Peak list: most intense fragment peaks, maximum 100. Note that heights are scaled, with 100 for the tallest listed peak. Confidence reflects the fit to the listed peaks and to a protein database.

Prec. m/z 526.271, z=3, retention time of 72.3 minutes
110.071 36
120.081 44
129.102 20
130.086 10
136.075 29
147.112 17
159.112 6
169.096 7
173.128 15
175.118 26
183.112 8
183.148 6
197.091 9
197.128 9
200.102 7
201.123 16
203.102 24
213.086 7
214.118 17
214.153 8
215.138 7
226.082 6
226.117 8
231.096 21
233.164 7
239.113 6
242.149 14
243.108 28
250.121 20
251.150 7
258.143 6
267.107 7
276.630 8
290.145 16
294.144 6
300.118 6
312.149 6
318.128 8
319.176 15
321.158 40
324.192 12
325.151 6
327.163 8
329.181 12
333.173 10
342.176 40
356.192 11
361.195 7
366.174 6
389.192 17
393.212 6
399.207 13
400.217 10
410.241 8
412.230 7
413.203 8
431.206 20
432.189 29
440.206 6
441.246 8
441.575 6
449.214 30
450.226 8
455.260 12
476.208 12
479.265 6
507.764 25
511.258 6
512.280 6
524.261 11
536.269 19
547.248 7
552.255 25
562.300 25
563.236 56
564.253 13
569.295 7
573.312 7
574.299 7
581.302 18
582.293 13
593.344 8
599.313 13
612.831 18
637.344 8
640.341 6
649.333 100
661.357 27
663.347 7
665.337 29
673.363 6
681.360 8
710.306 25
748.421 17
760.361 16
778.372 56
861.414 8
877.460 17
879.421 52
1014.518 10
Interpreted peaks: y1 +K (147.112), y2 +C (250.121), y3 +A (321.158), y4 +Q (449.214), y5 +L (562.300), y6 +S (649.333), y7 +E (778.372), y8 +T (879.421), b2 +VN (214.118), b3 +Q (342.176), b4 +I (455.260), b5 +G (512.280), b6 +S (599.313), y1-H2O (129.102), y1-NH3 (130.086), y4-NH3 (432.189), y7-H2O (760.361), y8-H2O (861.414), y8-H2O 2+ (431.206), y10-H2O 2+ (524.261), b2-NH3 (197.091), b3-NH3 (325.151), b6-H2O (581.302), b7-NH3 (681.360), IGS internal (258.143), TES-H2O internal (300.118), TES internal (318.128), SLQ internal (329.181), NQI internal (356.192), SLQA internal (400.217)
Proposed sequence: VNQIGSVTESLQACK
Confidence in the match: 80%
Also possible: VNQIGSVTESIQACK, probability 15%
I/L variants: identical fragment masses.

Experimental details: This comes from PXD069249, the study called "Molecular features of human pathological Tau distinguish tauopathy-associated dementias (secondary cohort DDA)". Source species: Homo sapiens. Experimental condition: material: brain tissue, Brodmann area 39; extract: sarkosyl-insoluble fraction; clinical group: progressive supranuclear palsy. Digestion: trypsin. Peptides were fragmented with HCD and the spectra were recorded on Q Exactive HF.